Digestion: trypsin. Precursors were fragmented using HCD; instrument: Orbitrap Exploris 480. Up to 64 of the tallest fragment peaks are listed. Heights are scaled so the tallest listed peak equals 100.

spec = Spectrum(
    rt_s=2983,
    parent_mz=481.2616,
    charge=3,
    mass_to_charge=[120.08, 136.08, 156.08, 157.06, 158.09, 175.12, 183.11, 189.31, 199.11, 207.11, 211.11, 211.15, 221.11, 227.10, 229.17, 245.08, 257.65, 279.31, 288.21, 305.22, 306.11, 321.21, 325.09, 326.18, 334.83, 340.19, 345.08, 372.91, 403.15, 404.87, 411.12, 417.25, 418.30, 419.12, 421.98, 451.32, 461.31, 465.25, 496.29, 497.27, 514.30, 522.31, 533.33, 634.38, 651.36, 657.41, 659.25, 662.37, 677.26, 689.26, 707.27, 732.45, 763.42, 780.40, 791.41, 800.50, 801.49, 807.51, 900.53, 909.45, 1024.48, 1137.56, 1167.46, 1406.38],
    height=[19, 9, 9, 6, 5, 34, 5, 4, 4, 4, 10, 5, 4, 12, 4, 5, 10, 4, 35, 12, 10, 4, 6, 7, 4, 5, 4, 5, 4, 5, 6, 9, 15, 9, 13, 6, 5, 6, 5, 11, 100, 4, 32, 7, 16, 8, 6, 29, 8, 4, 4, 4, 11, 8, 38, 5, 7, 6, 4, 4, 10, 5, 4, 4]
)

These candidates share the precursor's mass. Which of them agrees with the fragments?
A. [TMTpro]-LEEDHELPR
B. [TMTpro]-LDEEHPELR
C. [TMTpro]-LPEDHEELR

Answer: B

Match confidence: 99%
Matched peaks: {"158.09": "y1-NH3", "175.12": "y1", "199.11": "internal PE-CO", "227.10": "internal PE", "245.08": "internal DE", "257.65": "y4^2", "288.21": "y2", "305.22": "cleaved tag", "326.18": "y5^2", "340.19": "internal PEL", "417.25": "y3", "418.30": "b1", "496.29": "y4-H2O", "497.27": "y4-NH3", "514.30": "y4", "533.33": "b2", "634.38": "a3", "651.36": "y5", "662.37": "b3", "763.42": "a4", "780.40": "y6", "791.41": "b4", "909.45": "y7", "1024.48": "y8"}